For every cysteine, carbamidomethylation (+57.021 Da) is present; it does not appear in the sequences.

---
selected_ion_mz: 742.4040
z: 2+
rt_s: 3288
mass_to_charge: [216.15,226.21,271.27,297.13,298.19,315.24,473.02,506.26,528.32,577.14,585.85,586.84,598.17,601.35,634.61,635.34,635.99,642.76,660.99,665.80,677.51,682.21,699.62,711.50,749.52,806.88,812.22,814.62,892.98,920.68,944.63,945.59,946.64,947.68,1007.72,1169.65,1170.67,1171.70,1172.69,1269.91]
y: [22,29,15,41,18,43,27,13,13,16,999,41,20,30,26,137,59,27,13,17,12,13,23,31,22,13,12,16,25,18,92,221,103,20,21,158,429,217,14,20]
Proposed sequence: NTVPQPVFQALNR
P(correct): 0.90
Molecular formula: C66H106N20O19; Theoretical neutral mass: 1482.7943 Da; Intensity explained: 18%; Backbone bonds with an ion: 4 of 12; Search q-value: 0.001; Measured neutral mass: 1482.793 Da
Annotated peaks:
- 216.15: b2
- 297.13: b3-H2O
- 315.24: b3
- 473.02: y8++
- 601.35: y5
- 635.34: y11++
- 944.63: y8
- 1169.65: y10

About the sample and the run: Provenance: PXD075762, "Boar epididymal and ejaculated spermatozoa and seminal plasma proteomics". The sample is from Sus scrofa domesticus. The study characterises the proteomes of boar epididymal spermatozoa, ejaculated spermatozoa and seminal plasma to identify seminal plasma proteins bound to ejaculated sperm. Pooled samples from several boars were separated by SDS-PAGE into 20 gel bands each, and each band was analysed by nanoLC-MS/MS, in technical triplicate for the sperm samples. SDS protein extraction, SDS-PAGE (4-20%) cut into 20 bands, in-gel digestion, C18 zip-tip cleanup; nanoLC (PepMap C18 50 cm, 90 min gradient) on LTQ Orbitrap Velos, positive DDA top-20 CID. Recorded for this sample: strain: Pietrain; material: ejaculated spermatozoa; health: mature fertile; fraction: gel band 3; extract: SDS extraction, SDS-PAGE in-gel tryptic digest. The peptides come from proteins digested with trypsin. Spectra were recorded on LTQ Orbitrap Velos using CID fragmentation. Fragment tolerance: 0.5 m/z.